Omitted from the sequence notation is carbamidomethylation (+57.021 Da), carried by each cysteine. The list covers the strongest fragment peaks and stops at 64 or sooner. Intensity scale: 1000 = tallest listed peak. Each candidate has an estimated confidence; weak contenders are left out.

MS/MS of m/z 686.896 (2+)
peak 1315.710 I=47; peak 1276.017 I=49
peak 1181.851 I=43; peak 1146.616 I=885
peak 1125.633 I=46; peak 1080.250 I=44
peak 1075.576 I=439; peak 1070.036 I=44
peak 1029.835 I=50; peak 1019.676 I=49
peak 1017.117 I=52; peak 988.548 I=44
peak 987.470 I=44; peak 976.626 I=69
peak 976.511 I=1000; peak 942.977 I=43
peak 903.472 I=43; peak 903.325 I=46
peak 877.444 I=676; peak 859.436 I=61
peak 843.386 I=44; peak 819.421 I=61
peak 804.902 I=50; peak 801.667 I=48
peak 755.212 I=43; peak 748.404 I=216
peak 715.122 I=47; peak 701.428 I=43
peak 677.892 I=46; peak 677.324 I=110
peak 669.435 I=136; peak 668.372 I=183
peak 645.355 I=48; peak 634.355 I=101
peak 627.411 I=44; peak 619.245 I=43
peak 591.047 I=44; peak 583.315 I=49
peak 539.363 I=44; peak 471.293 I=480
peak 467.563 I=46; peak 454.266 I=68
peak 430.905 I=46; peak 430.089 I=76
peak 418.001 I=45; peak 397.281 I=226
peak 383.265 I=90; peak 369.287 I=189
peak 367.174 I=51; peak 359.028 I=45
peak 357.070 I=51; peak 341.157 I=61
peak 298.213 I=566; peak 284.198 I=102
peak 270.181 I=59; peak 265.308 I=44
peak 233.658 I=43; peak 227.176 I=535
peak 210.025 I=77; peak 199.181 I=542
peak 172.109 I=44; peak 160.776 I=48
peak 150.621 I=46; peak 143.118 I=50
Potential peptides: {"LLAVVENYPNLK": "99%"}
PTMs: none; Formula: C64H105N15O18; Cleavages seen: 7 of 11; Precursor neutral mass: 1371.777 Da; Order taken from the database: P9-K12
Fragment ions:
976.51,y(8)
1146.62,y(10)
877.44,y(7)
298.21,b(3)
199.18,a(2)
227.18,b(2)
471.29,y(4)
1075.58,y(9)
397.28,b(4)
748.40,y(6)
369.29,a(4)
284.20,int(LAV)
634.36,y(5)
383.27,int(LAVV)
454.27,y(4)-NH3
859.44,y(7)-H2O
270.18,int(AVV)
677.89,precursor-H2O^2+

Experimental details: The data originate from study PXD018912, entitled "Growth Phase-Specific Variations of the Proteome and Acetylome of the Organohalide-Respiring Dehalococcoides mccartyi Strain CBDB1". Taxonomy: Dehalococcoides mccartyi CBDB1. Sample details: strain: CBDB1; material: cells; medium: carbonate-buffered synthetic medium with acetate, hydrogen and 1,2,3-trichlorobenzene. Digestion enzyme: trypsin.